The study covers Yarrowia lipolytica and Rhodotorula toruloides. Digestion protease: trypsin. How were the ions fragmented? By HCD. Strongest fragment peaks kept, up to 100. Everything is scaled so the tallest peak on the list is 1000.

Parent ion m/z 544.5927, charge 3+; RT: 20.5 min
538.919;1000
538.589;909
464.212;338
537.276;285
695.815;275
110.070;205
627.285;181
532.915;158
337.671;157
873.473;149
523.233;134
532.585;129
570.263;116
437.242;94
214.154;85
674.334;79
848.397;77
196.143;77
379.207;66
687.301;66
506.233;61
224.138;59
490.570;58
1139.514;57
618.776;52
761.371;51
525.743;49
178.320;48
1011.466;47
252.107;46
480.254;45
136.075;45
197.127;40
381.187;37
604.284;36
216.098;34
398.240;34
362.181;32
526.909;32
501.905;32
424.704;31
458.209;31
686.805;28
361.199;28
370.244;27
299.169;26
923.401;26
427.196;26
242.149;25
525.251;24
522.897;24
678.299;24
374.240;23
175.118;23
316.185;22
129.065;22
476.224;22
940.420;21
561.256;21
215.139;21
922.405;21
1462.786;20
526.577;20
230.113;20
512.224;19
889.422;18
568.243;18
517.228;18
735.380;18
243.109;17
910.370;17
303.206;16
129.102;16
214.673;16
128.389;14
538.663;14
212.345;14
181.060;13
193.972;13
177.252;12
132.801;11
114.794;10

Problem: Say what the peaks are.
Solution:
- imm H, 110.070
- internal GA, 129.065
- imm Y, 136.075
- y1, 175.118
- a2, 214.154
- b2-H2O, 224.138
- b2, 242.149
- internal NGA, 243.109
- internal HN, 252.107
- y6++, 337.671
- b3-H2O, 361.199
- b3-NH3, 362.181
- b3, 379.207
- y7++, 381.187
- y8++, 424.704
- b8-H2O++, 427.196
- y13+++, 464.212
- b4-NH3, 476.224
- y4, 480.254
- y14+++, 501.905
- y9++, 506.233
- y5, 537.276
- precursor-H2O+++, 538.589
- precursor-NH3+++, 538.919
- y11-H2O++, 561.256
- b11-NH3++, 568.243
- y11++, 570.263
- b6-NH3, 604.284
- b12-NH3++, 618.776
- b12++, 627.285
- y6, 674.334
- y13-H2O++, 686.805
- y13-NH3++, 687.301
- y13++, 695.815
- y7, 761.371
- y8, 848.397
- b9-H2O, 940.420
- y9, 1011.466
- y11, 1139.514

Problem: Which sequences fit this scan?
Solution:
#1 QIHNGAYSSHGTFGR (99%)